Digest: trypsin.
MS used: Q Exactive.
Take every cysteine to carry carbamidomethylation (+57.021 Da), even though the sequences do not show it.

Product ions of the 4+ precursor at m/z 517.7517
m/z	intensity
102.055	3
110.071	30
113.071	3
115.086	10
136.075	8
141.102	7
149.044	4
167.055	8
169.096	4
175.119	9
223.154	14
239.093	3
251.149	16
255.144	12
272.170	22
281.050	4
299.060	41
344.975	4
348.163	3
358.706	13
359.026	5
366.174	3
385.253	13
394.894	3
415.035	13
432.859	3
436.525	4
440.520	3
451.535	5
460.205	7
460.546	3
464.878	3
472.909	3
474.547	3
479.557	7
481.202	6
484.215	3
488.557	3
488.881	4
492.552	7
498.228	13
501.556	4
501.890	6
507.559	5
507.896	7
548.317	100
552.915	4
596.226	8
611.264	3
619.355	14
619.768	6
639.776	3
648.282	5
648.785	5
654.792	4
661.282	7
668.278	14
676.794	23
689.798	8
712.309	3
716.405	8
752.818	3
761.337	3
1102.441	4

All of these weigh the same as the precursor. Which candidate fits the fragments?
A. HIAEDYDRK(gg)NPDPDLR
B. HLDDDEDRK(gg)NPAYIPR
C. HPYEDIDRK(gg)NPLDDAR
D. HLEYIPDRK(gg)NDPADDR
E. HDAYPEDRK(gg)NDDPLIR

HLDDDEDRK(gg)NPAYIPR, listed as B. Matches among the b and y ions: 2 for A, 15 for B, 1 for C, 2 for D and 1 for E.

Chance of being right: 99%
Fragment assignments: 548.317: y4 | 110.071: Imm-H | 676.794: b10(2+) | 272.170: y2 | 251.149: b2 | 223.154: a2 | 668.278: b10-NH3(2+) | 619.355: y5 | 385.253: y3 | 358.706: y6(2+) | 255.144: y2-NH3 | 175.119: y1 | 716.405: y6 | 596.226: b5 | 136.075: Imm-Y | 141.102: internal PA-CO | 507.896: b12(3+) M+1 | 481.202: b4 | 619.768: b9(2+) | 507.559: b12(3+) | 451.535: b10(3+) | 169.096: internal PA | 348.163: b3-H2O | 102.055: Imm-E | 366.174: b3 | 611.264: b9-NH3(2+)